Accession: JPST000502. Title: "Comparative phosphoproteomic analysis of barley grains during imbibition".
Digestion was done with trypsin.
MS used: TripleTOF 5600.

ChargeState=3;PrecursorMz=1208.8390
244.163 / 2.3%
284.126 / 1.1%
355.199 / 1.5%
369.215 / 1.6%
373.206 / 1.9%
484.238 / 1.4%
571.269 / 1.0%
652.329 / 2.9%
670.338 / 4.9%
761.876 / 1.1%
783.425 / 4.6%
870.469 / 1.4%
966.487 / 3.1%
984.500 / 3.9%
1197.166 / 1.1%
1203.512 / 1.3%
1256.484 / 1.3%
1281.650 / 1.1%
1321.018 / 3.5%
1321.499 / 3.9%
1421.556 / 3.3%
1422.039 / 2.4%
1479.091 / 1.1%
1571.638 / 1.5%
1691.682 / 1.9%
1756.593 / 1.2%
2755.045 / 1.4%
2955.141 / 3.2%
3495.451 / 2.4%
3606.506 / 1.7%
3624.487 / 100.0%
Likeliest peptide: APDLSSVISNPEASTAAQEDDEDC(+305.07)DETGVEPK
Certainty: 0.30
Could also be: something unlisted, 0.70
Interpreted peaks: 244.163: y2, 373.206: y3, 1756.593: y13, 1321.018: y22²⁺, 2755.045: y23, 1421.556: y24²⁺, 2955.141: y25, 284.126: b3, 484.238: b5, 571.269: b6, 670.338: b7, 783.425: b8, 870.469: b9, 984.500: b10, 1281.650: b13, 355.199: y3-H2O, 652.329: b7-H2O, 966.487: b10-H2O, 3624.487: prec